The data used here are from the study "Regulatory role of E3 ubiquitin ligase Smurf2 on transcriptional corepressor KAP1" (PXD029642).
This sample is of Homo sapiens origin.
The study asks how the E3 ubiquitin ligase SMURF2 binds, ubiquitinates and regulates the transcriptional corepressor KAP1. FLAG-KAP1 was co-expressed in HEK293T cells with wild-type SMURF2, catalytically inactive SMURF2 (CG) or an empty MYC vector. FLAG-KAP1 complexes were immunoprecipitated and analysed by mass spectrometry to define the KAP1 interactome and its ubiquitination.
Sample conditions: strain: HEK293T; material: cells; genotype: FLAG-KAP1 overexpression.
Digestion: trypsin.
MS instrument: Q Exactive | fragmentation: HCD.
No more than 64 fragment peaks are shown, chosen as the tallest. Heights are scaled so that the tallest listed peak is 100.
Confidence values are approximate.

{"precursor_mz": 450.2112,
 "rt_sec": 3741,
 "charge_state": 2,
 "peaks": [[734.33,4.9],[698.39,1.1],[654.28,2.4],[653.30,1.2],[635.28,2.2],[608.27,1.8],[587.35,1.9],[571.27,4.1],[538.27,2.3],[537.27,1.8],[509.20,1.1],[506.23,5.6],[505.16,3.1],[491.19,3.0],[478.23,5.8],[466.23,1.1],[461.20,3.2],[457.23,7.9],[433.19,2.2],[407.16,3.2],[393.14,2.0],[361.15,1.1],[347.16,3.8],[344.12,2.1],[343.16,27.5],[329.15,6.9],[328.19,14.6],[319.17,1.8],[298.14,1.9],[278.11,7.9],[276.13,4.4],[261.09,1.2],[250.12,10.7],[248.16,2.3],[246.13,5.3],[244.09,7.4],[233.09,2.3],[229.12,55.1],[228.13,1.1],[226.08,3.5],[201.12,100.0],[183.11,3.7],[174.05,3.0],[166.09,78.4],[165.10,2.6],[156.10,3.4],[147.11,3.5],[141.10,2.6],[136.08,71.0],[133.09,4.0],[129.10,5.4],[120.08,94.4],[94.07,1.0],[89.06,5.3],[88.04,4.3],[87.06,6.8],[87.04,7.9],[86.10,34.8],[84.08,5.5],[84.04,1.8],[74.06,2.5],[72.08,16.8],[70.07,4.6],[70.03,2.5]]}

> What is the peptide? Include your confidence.
  DIVENYF	probable

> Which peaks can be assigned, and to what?
72.08 imm V, 84.04 imm E-H2O, 86.10 imm L/I, 87.06 imm N, 88.04 a1, 120.08 imm F, 136.08 imm Y, 166.09 y1, 201.12 a2, 226.08 int(EN-H2O), 229.12 b2, 244.09 int(EN), 250.12 int(NY-CO), 278.11 int(NY), 328.19 b3, 329.15 y2, 343.16 int(VEN), 407.16 int(ENY), 457.23 b4, 506.23 int(VENY), 571.27 b5, 734.33 b6

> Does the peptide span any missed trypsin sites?
It has none.

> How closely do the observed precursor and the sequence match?
Expected m/z 450.2109; deviation +0.7 ppm.